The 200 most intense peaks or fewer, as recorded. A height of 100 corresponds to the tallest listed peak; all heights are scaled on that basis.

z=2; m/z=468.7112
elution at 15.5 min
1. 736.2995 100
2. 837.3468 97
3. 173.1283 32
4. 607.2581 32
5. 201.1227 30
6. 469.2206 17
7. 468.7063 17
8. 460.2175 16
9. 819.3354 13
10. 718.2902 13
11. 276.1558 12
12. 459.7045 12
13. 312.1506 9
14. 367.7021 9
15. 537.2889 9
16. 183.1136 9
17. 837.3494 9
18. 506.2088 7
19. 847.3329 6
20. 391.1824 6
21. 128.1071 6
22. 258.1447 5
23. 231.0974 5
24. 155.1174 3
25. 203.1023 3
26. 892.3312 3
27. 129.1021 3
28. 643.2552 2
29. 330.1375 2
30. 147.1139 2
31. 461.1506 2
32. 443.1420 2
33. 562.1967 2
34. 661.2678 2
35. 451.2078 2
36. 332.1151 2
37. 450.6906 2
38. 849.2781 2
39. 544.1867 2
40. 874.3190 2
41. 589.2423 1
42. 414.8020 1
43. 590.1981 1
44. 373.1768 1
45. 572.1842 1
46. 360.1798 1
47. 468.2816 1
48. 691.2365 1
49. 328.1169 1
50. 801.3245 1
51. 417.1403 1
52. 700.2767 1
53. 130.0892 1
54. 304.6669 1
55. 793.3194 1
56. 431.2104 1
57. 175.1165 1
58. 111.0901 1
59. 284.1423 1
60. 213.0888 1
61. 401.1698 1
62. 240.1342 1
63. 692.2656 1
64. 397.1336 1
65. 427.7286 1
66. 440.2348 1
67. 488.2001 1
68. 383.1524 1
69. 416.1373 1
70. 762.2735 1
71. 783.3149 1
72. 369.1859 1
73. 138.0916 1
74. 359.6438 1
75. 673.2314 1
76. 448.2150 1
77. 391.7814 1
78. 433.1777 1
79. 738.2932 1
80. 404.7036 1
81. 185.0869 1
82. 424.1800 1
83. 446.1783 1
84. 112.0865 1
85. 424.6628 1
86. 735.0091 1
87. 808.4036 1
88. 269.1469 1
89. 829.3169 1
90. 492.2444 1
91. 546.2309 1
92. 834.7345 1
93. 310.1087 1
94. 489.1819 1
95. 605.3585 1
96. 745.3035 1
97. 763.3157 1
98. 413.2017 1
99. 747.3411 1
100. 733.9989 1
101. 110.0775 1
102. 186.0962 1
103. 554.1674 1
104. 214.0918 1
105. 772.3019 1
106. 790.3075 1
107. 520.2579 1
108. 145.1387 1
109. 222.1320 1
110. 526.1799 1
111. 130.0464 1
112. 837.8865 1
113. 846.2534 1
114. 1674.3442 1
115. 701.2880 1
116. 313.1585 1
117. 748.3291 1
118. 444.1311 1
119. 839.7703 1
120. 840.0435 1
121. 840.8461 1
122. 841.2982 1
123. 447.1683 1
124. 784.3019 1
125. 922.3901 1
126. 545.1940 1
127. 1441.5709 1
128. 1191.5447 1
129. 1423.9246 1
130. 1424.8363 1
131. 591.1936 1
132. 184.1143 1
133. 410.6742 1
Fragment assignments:
736.2995	y(6)
837.3468	y(7)
173.1283	a(2)
607.2581	y(5)
201.1227	b(2)
819.3354	y(7)-H2O
718.2902	y(6)-H2O
276.1558	y(2)
459.7045	p-H2O++
183.1136	b(2)-H2O
506.2088	y(4)
391.1824	y(3)
258.1447	y(2)-H2O
231.0974	internal TE
203.1023	internal TE-CO
129.1021	y(1)-H2O
643.2552	b(6)-H2O
147.1139	y(1)
461.1506	internal ETDD
661.2678	b(6)
589.2423	y(5)-H2O
431.2104	b(4)
213.0888	internal TE-H2O
488.2001	y(4)-H2O
489.1819	y(4)-NH3
413.2017	b(4)-H2O
772.3019	b(7)-H2O
790.3075	b(7)
Best hit: VTETDDEK
Est. probability: 0.99
Modifications: none
Calculated mass: 935.4084 Da
Mass error: -0.6 ppm
Share of listed intensity explained: 70%
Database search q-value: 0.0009
Protein match: Vitellogenin-1 (A0A1Z5LIL2)
Position in protein: 725-732
Protein's organism: Ornithodoros moubata

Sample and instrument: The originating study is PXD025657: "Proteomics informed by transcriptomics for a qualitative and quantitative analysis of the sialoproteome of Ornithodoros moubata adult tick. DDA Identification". The material is from Ornithodoros moubata. Sample details: material: saliva; time: adult. Digest: trypsin. Spectra from TripleTOF 6600.